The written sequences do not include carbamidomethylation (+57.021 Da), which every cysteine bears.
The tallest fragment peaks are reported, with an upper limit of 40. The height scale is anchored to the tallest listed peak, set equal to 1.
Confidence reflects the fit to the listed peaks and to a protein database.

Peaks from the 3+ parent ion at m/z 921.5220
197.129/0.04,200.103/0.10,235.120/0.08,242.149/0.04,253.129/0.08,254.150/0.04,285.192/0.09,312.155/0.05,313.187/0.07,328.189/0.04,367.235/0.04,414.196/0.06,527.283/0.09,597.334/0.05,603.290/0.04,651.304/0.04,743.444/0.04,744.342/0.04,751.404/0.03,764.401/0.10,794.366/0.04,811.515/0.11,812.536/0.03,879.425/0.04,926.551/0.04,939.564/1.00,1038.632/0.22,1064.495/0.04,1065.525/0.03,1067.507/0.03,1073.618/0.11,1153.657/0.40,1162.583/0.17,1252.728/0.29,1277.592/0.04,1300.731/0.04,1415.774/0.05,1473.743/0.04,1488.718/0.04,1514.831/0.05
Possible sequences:
* TGKPLSVELGPGIVNNIFDGIQRPLK	0.60
Fragment annotation: 1073.618 -> y9, 811.515 -> y7, 926.551 -> y8, 1300.731 -> y11
Probably mixed in: LGHDVELQDGILPVDPSVDGQLYQR (3+, m/z 921.80): 764.401 -> y6, 1064.495 -> b10, 1162.583 -> y10, 1473.743 -> y13

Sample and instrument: Biological source: Schistosoma mansoni. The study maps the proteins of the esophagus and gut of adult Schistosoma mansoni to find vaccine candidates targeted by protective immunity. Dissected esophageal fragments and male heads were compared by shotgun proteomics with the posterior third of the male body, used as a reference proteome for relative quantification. Experimental condition: material: male head; time: adult, 45 days after mouse infection; sex: male. Enzymatic digestion was performed using trypsin.